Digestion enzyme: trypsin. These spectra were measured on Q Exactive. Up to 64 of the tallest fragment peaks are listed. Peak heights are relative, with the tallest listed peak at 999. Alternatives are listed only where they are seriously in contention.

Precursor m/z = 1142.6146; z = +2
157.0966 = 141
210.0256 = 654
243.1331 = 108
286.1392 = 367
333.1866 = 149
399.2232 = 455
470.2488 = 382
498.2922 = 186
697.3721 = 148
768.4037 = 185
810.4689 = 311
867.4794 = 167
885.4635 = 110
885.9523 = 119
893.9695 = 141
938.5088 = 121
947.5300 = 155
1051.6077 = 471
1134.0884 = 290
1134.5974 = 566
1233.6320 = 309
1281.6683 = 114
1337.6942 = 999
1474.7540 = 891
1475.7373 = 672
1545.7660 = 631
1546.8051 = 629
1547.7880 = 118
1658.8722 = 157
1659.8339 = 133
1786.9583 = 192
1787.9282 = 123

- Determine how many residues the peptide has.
  22 amino acid residues.

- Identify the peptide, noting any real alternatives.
  GVELVQLAHGNDLAVANIHASR [0.99]

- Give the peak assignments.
  157.0966 (b2); 243.1331 (int EL); 286.1392 (b3); 333.1866 (y3); 399.2232 (b4); 470.2488 (y4); 498.2922 (b5); 697.3721 (y6); 768.4037 (y7); 810.4689 (b8); 867.4794 (y8); 885.4635 (y17-NH3^2+); 893.9695 (y17^2+); 938.5088 (y9); 947.5300 (b9); 1051.6077 (y10); 1134.0884 (p-NH3^2+); 1134.5974 (p-NH3^2+ 13C); 1233.6320 (b12); 1337.6942 (y13); 1474.7540 (y14); 1545.7660 (y15); 1658.8722 (y16); 1786.9583 (y17)

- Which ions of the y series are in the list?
  y3, y4, y6, y7, y8, y9, y10, y13, y14, y15, y16 and y17.

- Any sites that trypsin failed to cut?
  No missed sites.

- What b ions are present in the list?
  b2, b3, b4, b5, b8, b9 and b12.

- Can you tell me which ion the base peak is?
  It is y13 at m/z 1337.6942: the last 13 residues (GNDLAVANIHASR), charge 1+.